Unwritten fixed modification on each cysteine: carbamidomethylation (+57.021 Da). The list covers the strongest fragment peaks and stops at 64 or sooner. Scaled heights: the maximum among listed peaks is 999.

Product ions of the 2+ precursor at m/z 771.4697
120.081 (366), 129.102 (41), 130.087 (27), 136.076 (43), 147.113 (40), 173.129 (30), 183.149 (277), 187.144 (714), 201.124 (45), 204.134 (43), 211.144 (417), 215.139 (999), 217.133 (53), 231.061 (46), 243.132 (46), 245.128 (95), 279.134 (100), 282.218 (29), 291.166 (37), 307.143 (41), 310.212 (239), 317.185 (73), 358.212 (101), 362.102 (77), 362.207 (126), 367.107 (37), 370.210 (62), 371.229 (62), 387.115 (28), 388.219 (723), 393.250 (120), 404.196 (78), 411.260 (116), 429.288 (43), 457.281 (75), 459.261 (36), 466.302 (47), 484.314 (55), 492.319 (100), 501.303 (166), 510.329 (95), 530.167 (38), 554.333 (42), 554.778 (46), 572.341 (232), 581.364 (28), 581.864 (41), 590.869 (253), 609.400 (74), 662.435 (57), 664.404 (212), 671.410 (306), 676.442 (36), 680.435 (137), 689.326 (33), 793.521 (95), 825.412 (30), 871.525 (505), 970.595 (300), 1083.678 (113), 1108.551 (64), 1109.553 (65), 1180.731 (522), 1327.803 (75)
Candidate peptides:
1. TLFPLVTVVALPSGK, probability 99%
Modifications: none; Elemental formula: C74H124N16O19; Error: +1.3 ppm; Share of listed intensity explained: 83%; From protein: 1-Cys peroxiredoxin (PSYICH_LOCUS8842, A0A9P0GD88); Species: Psylliodes chrysocephalus; Observed mass: 1540.925 Da; Residues whose order the peaks leave open: T1-L2, T7-V8
Annotation: 147.113 [y1], 204.134 [y2], 291.166 [y3], 388.219 [y4], 501.303 [y5], 1083.678 [y11], 1180.731 [y12], 590.869 [y12++], 1327.803 [y13], 664.404 [y13++], 215.139 [b2], 362.207 [b3], 459.261 [b4], 572.341 [b5], 671.410 [b6], 871.525 [b8], 970.595 [b9], 129.102 [y1-H2O], 130.087 [y1-NH3], 370.210 [y4-H2O], 581.864 [y12-H2O++], 554.333 [b5-H2O], 187.144 [a2], 173.129 [internal-VT-CO], 183.149 [internal-PL-CO], 201.124 [internal-VT], 211.144 [internal-PL], 217.133 [internal-FP-CO], 245.128 [internal-FP], 310.212 [internal-PLV], 358.212 [internal-LFP], 371.229 [internal-TVVA], 411.260 [internal-PLVT], 457.281 [internal-FPLV], 510.329 [internal-PLVTV], 609.400 [internal-PLVTVV], 120.081 [immonium F]

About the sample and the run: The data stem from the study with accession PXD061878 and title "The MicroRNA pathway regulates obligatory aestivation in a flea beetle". The specimen is from Psylliodes chrysocephalus. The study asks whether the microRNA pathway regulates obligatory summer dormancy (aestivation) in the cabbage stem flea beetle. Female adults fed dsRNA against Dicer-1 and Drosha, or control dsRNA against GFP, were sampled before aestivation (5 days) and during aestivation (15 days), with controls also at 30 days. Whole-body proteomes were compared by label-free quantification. Experimental condition: material: whole body, adult females (pool of 4). Enzymatic digestion was performed using trypsin. MS instrument: Q Exactive | fragmentation: HCD.